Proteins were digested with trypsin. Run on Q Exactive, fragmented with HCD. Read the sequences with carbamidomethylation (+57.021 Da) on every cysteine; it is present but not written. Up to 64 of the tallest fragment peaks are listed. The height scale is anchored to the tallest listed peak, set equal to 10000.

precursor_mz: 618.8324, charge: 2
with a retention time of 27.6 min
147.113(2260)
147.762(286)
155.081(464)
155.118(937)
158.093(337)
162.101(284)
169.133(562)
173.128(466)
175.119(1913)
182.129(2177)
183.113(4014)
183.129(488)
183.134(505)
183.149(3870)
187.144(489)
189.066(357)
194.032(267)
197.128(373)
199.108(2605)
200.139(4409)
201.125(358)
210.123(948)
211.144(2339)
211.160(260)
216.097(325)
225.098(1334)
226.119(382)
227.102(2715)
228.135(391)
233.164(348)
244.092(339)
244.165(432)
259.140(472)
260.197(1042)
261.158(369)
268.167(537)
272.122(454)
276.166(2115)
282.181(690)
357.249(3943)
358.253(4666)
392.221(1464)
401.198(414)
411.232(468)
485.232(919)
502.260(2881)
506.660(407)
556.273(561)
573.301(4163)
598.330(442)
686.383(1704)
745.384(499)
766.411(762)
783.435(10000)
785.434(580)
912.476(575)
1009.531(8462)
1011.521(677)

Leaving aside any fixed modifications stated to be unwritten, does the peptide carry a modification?
The answer is no.

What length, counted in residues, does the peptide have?
Its length is 11 residues.

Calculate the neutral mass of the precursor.
That works out to 1235.650 Da: (m/z − 1.00728) × 2.

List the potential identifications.
#1 QVPEPIAPETR, probability 99%

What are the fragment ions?
175.119,y1
276.166,y2
502.260,y4
573.301,y5
686.383,y6
783.435,y7
392.221,y7(2+)
912.476,y8
1009.531,y9
228.135,b2
158.093,y1-NH3
259.140,y2-NH3
485.232,y4-NH3
556.273,y5-NH3
766.411,y7-NH3
210.123,b2-H2O
200.139,a2
169.133,VP-CO internal
183.149,PI-CO internal
197.128,VP internal
199.108,PE-CO internal
211.144,PI internal
227.102,PE internal
282.181,PIA internal